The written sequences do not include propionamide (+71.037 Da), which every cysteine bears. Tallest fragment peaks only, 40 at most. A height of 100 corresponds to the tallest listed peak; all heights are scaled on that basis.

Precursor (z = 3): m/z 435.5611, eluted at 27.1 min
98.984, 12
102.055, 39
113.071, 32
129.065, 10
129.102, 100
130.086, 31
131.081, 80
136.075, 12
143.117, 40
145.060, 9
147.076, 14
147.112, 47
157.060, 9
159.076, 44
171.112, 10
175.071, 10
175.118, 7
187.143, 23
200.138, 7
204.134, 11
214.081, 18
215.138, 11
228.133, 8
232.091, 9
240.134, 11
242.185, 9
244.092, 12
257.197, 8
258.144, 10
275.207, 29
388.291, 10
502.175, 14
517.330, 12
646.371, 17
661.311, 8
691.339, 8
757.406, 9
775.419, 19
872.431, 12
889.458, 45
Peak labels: y1 147.112, y2 275.207, y3 388.291, y4 517.330, y5 646.371, y6 775.419, y7 889.458, b2 159.076, y1-H2O 129.102, y1-NH3 130.086, y2-H2O 257.197, y6-H2O 757.406, y7-NH3 872.431, a2 131.081, GL-CO internal 143.117, SG internal 145.060, SS-CO internal 147.076, SS-H2O internal 157.060, GL internal 171.112, SS internal 175.071, LN-CO internal 200.138, SSG-H2O internal 214.081, LN internal 228.133, SSG internal 232.091, SGL-H2O internal 240.134, IK internal 242.185, NE internal 244.092, SGL internal 258.144, NEEE internal 502.175, imm E 102.055
ID: ASSGLNEEEIKK
Match probability: 0.99
Monoisotopic mass: 1303.6620 Da
Intensity explained: 84%
Cleavages seen: 8 of 11
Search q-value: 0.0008
Precursor neutral mass: 1303.661 Da
Stretches of unproven order: A1-S2, S3-L5

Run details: Protease: trypsin. Measured on Q Exactive.